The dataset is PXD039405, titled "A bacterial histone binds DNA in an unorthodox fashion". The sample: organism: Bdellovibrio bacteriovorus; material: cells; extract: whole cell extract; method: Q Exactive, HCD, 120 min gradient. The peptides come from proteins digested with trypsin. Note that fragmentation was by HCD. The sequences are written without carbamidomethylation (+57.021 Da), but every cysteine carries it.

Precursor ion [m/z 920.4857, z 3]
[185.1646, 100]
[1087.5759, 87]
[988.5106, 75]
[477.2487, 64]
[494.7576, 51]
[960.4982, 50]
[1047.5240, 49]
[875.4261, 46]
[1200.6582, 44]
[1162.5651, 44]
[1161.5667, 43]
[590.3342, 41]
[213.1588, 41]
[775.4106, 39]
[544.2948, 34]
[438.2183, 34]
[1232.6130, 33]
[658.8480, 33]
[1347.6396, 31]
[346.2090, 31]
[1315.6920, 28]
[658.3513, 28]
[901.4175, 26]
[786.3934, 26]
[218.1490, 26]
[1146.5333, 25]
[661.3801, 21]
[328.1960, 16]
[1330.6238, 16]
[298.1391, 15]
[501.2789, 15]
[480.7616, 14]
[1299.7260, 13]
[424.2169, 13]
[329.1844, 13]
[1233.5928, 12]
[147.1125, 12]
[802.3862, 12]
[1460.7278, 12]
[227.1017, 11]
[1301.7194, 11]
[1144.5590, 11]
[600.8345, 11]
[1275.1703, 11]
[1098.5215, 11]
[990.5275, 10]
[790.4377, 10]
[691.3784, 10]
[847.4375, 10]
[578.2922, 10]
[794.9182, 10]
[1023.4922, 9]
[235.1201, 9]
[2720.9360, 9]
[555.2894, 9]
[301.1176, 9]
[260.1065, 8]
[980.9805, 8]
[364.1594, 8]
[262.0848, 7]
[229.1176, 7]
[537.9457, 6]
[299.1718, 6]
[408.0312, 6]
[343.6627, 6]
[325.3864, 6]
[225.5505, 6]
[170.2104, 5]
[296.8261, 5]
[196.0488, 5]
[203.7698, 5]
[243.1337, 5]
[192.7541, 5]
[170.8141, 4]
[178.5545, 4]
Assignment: VIPEAPHETLIVLDANSGQNALMQAK - 99%
Modifications: none; Error: +1.1 ppm; Matched intensity: 60%; Backbone bonds with an ion: 16 of 25; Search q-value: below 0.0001; Protein's organism: Bdellovibrio bacteriovorus
Peak identities:
- y1, 147.11
- y2, 218.15
- y3, 346.21
- y4, 477.25
- y5, 590.33
- y6, 661.38
- y7, 775.41
- y9, 960.50
- y10, 1047.52
- y11, 1161.57
- y12, 1232.61
- y13, 1347.64
- y14, 1460.73
- b2, 213.16
- b10, 1087.58
- b10^2+, 544.29
- b11, 1200.66
- b11^2+, 600.83
- b12, 1299.73
- y3-H2O, 328.20
- y3-NH3, 329.18
- y11-NH3, 1144.56
- y13-NH3, 1330.62
- a2, 185.16
- int PE, 227.10
- int LD, 229.12
- int PH, 235.12
- int MQ, 260.11
- int PEA, 298.14
- int NAL, 299.17
- int PHE, 364.16
- int PHETL, 578.29
- int PHETLI, 691.38
- y11 isotope, 1162.57